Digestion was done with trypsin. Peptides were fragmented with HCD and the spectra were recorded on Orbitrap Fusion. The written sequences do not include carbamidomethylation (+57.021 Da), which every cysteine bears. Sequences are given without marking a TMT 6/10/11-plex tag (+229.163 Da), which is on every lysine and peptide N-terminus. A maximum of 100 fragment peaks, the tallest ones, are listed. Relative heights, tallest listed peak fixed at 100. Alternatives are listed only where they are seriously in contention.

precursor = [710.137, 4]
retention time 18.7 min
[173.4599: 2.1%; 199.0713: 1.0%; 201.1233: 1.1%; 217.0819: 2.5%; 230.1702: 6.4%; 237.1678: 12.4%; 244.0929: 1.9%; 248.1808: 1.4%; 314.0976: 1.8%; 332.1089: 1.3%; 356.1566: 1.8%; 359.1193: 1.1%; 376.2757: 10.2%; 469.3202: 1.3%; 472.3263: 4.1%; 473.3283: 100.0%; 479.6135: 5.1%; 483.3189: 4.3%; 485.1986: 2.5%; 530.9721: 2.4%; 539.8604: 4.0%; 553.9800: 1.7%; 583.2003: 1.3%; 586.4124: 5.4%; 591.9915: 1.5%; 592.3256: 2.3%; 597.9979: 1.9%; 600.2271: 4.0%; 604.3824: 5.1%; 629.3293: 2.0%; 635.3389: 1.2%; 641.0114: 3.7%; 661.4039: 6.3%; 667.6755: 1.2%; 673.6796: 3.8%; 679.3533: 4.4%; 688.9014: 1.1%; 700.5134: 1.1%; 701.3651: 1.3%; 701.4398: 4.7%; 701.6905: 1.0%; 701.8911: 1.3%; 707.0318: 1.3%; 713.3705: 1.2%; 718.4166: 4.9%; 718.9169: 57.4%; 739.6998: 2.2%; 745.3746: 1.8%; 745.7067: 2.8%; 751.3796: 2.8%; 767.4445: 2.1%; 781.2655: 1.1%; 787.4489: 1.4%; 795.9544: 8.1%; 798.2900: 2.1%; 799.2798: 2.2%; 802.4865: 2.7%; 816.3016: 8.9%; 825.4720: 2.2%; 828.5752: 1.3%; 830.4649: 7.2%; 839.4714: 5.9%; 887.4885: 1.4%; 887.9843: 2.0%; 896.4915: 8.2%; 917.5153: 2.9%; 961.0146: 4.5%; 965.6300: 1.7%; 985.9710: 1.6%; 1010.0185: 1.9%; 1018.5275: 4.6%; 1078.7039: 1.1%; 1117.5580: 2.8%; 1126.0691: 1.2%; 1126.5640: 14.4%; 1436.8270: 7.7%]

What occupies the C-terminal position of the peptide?
Lysine, K.

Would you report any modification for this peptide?
No reportable modification.

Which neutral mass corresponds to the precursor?
2836.519 Da = 4 × (m/z − 1.00728).

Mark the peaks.
int DT-H2O = 199.07; int DT = 217.08; whole tag = 230.17; y2 2+ = 237.17; int EN = 244.09; int DTD-H2O = 314.10; int DTD = 332.11; int PGSN = 356.16; int END = 359.12; y1 = 376.28; y2 = 473.33; b8 3+ = 479.61; b4 2+ = 483.32; int PGSNE = 485.20; b10 3+ = 530.97; b5 2+ = 539.86; y3 = 586.41; b12 3+ = 598.00; int PGSNED = 600.23; b6 2+ = 604.38; b13 3+ = 641.01; b7 2+ = 661.40; b14 3+ = 679.35; b2 = 700.51; y4 = 701.44; b8 2+ = 718.92; b16 3+ = 751.38; b9 2+ = 767.44; b10-NH3 2+ = 787.45; b10 2+ = 795.95; y5 = 802.49; b3 = 828.58; b11-H2O 2+ = 830.46; b11 2+ = 839.47; b12-H2O 2+ = 887.49; b12-NH3 2+ = 887.98; b12 2+ = 896.49; y6 = 917.52; b13 2+ = 961.01; b4 = 965.63; b14-NH3 2+ = 1010.02; b14 2+ = 1018.53; b16-H2O 2+ = 1117.56; b16 2+ = 1126.56; b8 = 1436.83

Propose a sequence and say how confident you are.
IKQHLENDPGSNEDTDIPK
Conf.: very strong
Other contenders: n/a

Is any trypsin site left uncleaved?
Missed cleavages: 1; C-terminal to K2.

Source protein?
Thioredoxin-like protein 1 (TXNL1, O43396), residues 103 to 121.

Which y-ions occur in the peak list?
y1, y2, y3, y4, y5 and y6.

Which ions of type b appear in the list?
b2, b3, b4, b5, b6, b7, b8, b9, b10, b11, b12, b13, b14 and b16.